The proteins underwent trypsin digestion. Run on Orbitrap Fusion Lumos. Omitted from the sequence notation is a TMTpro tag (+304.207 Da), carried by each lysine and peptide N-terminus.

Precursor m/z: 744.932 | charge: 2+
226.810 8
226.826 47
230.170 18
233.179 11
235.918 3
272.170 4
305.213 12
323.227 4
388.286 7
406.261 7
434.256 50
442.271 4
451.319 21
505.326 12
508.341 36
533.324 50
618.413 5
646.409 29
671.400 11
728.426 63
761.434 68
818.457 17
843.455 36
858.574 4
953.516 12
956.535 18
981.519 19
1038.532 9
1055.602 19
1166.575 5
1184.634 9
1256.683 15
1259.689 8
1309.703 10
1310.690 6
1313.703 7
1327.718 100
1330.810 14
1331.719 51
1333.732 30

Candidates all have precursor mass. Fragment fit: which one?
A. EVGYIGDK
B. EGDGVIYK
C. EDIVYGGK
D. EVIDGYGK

(D)

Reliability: firm
Interpreted peaks: 451.319: y1 | 508.341: y2 | 671.400: y3 | 728.426: y4 | 843.455: y5 | 956.535: y6 | 1055.602: y7 | 434.256: b1 | 533.324: b2 | 646.409: b3 | 761.434: b4 | 818.457: b5 | 981.519: b6 | 1038.532: b7 | 406.261: a1 | 505.326: a2 | 618.413: a3 | 305.213: intact tag